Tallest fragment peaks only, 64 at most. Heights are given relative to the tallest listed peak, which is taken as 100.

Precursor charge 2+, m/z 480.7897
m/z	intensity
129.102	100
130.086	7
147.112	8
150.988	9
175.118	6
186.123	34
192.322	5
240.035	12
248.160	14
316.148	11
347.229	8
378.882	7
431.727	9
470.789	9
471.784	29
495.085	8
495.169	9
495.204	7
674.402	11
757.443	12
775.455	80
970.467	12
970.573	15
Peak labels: 129.102 y1-H2O; 130.086 y1-NH3; 147.112 y1; 186.123 b2; 248.160 y2; 316.148 internal TDV; 347.229 y3; 471.784 prec-H2O^2; 674.402 y6; 757.443 y7-H2O; 775.455 y7
Candidates:
#1 GKTDVLVTK - confident
PTMs: none
Formula: C42H77N11O14
Monoisotopic mass: 959.5651 Da
Precursor error: -0.3 ppm
Matched intensity: 75%
Protein's organism: Spironucleus salmonicida
Precursor neutral mass: 959.565 Da
Order not shown by the fragments: G1-K2, D4-L6

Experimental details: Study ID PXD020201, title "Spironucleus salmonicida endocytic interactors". This sample is of Spironucleus salmonicida origin. The study looks at the endocytic system of Giardia lamblia and related metamonads, including clathrin heavy chain (CHC) and light chain across lineages. For Spironucleus salmonicida, HA-tagged CHC interactors were identified by native (non-cross-linked) co-immunoprecipitation, with co-IPs from non-transgenic wild-type parasites as controls. Conditions of this sample: extract: native anti-HA co-immunoprecipitation eluate. Peptides were generated by digestion with trypsin. Source instrument: Orbitrap Fusion Lumos.